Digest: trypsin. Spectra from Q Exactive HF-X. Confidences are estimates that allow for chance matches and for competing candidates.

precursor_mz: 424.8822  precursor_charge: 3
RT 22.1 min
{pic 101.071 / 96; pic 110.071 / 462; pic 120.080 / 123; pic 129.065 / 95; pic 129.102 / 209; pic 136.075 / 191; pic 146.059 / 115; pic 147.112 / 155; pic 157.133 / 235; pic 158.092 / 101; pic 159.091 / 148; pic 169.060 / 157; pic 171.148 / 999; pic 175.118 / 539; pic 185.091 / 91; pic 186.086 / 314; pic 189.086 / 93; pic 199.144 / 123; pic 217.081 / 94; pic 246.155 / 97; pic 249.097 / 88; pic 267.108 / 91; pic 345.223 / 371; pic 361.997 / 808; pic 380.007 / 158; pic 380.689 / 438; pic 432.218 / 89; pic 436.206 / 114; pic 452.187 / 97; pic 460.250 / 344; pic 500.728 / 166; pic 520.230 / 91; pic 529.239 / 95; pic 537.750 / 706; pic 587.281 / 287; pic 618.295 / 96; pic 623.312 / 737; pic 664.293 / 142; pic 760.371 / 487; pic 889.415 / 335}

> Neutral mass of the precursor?
The value is 1271.625 Da, the product of (m/z − 1.00728) and 3.

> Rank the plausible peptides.
* VVGQEHYDVAR [99%]

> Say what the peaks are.
y1 +R at 175.118 | y2 +A at 246.155 | y3 +V at 345.223 | y4 +D at 460.250 | y5 +Y at 623.312 | y6 +H at 760.371 | y6++ at 380.689 | y7 +E at 889.415 | y9++ +GQ at 537.750 | y10++ +V at 587.281 | b2 +VV at 199.144 | y1-NH3 at 158.092 | y7-H2O++ at 436.206 | y8-NH3++ at 500.728 | y9-NH3++ at 529.239 | a2 at 171.148 | internal-GQ at 186.086 | internal-EH-H2O at 249.097 | internal-EH at 267.108 | internal-GQEH at 452.187 | immonium Q at 101.071 | immonium H at 110.071 | immonium Y at 136.075